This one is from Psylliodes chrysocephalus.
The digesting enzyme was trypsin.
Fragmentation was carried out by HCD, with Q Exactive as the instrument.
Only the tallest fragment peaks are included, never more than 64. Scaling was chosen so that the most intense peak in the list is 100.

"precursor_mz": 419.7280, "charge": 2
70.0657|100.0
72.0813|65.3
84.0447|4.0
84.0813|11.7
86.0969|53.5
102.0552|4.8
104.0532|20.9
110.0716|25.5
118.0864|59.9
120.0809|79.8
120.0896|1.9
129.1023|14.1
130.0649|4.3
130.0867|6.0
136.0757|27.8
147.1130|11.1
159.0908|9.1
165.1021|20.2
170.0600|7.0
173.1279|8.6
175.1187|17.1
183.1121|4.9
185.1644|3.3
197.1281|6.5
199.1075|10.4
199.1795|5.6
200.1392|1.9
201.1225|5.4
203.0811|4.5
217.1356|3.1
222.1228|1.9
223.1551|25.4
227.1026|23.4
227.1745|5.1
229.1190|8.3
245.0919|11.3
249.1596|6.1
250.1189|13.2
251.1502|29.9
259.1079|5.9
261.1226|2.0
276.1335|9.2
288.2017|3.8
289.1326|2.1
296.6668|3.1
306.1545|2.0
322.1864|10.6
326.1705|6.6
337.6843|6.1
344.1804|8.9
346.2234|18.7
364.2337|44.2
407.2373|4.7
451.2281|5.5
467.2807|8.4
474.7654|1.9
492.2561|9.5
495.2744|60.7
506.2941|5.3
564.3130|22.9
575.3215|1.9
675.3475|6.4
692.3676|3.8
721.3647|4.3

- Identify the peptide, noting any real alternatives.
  {"HILMPEV": "95%"}

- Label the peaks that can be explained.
  70.0657 = imm P; 72.0813 = imm V; 495.2744 = b4; 118.0864 = y1; 86.0969 = imm L/I; 364.2337 = b3; 251.1502 = b2; 110.0716 = imm H; 223.1551 = a2; 227.1026 = int. PE; 104.0532 = imm M; 346.2234 = b3-H2O; 199.1075 = int. PE-CO; 344.1804 = y3; 467.2807 = a4; 229.1190 = y2-H2O; 326.1705 = y3-H2O; 199.1795 = int. IL-CO; 227.1745 = int. IL; 102.0552 = imm E; 721.3647 = b6; 84.0447 = imm E-H2O; 296.6668 = b5²⁺

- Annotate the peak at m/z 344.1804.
  The ion at m/z 344.1804 is y3, corresponding to the last 3 residues (PEV), charge 1+.

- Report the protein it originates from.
  Phosphatidate cytidylyltransferase (PSYICH_LOCUS9306, A0A9P0CYR5), residues 453 to 459.

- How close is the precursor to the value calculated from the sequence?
  The theoretical m/z is 419.7282, which gives an error of -0.5 ppm.